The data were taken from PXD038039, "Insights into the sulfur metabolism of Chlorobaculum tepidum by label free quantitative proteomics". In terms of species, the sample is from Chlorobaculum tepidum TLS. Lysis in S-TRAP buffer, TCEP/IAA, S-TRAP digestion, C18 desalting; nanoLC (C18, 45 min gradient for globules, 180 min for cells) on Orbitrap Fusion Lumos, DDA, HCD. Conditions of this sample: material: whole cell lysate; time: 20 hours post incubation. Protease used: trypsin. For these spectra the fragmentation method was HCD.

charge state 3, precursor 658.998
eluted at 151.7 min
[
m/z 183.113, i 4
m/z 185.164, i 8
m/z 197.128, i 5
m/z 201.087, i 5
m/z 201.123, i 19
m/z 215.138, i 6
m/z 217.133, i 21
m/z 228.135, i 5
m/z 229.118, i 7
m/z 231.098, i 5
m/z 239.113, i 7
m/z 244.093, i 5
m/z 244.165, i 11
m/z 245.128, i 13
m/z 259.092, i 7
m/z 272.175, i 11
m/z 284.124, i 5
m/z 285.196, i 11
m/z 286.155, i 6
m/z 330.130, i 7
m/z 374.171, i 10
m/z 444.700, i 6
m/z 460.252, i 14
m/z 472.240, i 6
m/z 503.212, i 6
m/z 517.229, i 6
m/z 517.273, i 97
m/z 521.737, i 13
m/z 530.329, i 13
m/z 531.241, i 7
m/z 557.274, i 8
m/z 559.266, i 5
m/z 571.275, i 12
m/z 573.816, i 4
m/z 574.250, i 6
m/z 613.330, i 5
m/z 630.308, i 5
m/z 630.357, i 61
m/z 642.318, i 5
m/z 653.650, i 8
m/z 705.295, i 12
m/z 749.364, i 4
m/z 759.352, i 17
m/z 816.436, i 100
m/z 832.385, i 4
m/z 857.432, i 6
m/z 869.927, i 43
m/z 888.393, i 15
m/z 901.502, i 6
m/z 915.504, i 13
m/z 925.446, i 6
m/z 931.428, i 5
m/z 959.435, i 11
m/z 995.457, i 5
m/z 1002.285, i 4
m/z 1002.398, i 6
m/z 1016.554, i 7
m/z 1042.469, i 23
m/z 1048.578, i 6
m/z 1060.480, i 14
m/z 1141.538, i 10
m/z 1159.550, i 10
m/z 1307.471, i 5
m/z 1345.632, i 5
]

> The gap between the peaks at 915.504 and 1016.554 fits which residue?
The peaks are 101.050 apart, matching threonine (T) with residue mass 101.048.

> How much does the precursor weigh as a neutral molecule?
Subtract 1.00728 from the m/z and multiply the result by 3: 1973.972 Da.

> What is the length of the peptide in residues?
It has 18 residues.

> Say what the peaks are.
y7 (816.436), y5 (517.273), y6 (630.357), b10-18 (1042.469), a2 (201.123), b7 (759.352), b8 (888.393), b10 (1060.480), y4 (460.252), y8 (915.504), b10-18^2+ (521.737), b11-18^2+ (571.275), b9 (959.435), b11-18 (1141.538), b11 (1159.550), y9 (1016.554), b2 (229.118), internal EE (259.092), internal AEE (330.130), b4 (472.240), b8^2+ (444.700), internal VW (286.155), b12 (1345.632), internal EE-28 (231.098), b6 (630.308), y6-17 (613.330), internal IGG (228.135), internal AE (201.087), b14-18^2+ (749.364)

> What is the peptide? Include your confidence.
- DLKDSAEEATVWIGGLDR (confidence 0.99)

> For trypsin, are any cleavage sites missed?
The peptide has 1, after K3.

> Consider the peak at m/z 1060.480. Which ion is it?
The peak at m/z 1060.480 is b10: the first 10 residues (DLKDSAEEAT), charge 1+.

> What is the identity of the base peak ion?
m/z 816.436 is due to y7, that is, the last 7 residues (WIGGLDR), charge 1+.